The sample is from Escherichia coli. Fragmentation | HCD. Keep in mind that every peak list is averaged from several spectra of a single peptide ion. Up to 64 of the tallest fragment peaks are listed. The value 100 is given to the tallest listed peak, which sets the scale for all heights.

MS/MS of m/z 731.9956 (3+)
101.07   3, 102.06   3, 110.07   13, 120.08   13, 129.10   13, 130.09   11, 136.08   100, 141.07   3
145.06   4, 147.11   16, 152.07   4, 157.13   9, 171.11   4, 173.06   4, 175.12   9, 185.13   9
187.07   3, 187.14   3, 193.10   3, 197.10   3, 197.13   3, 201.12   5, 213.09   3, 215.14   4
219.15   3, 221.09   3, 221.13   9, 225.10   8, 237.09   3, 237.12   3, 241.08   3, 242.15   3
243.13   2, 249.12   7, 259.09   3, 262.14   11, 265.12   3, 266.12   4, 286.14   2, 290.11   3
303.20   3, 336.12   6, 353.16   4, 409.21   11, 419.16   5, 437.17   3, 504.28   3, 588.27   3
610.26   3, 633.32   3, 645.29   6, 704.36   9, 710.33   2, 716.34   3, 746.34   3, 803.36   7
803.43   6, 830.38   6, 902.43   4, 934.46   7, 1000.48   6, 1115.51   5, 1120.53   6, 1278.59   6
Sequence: DGYTFVSHQQEVGTGY[Oxidation]FDK
Assignment confidence: firm, 99%
Other contenders: none close
Chemical formula: C98H136N24O34
Share of listed intensity explained: 67%
Species: Escherichia coli
Annotated peaks:
101.07   3 = imm. Q, 102.06   3 = imm. E, 110.07   13 = imm. H, 120.08   13 = imm. F, 129.10   13 = y1-H2O, 130.09   11 = y1-NH3, 136.08   100 = imm. Y, 141.07   3 = n/a
145.06   4 = a2, 147.11   16 = y1, 152.07   4 = n/a, 157.13   9 = n/a, 171.11   4 = n/a, 173.06   4 = b2, 175.12   9 = n/a, 185.13   9 = n/a
187.07   3 = n/a, 187.14   3 = n/a, 193.10   3 = int GY-CO, 197.10   3 = int SH-CO, 197.13   3 = n/a, 201.12   5 = n/a, 213.09   3 = n/a, 215.14   4 = n/a
219.15   3 = n/a, 221.09   3 = int GY, 221.13   9 = int TF-CO, 225.10   8 = int SH, 237.09   3 = int GY[Oxidation], 237.12   3 = int YT-CO, 241.08   3 = n/a, 242.15   3 = n/a
243.13   2 = n/a, 249.12   7 = int TF, 259.09   3 = n/a, 262.14   11 = y2, 265.12   3 = int YT, 266.12   4 = int HQ, 286.14   2 = int EVG, 290.11   3 = n/a
303.20   3 = n/a, 336.12   6 = b3, 353.16   4 = int SHQ, 409.21   11 = y3, 419.16   5 = b4-H2O, 437.17   3 = b4, 504.28   3 = n/a, 588.27   3 = y4
610.26   3 = n/a, 633.32   3 = n/a, 645.29   6 = y5, 704.36   9 = n/a, 710.33   2 = n/a, 716.34   3 = n/a, 746.34   3 = y6, 803.36   7 = y7
803.43   6 = n/a, 830.38   6 = n/a, 902.43   4 = y8, 934.46   7 = n/a, 1000.48   6 = n/a, 1115.51   5 = n/a, 1120.53   6 = n/a, 1278.59   6 = n/a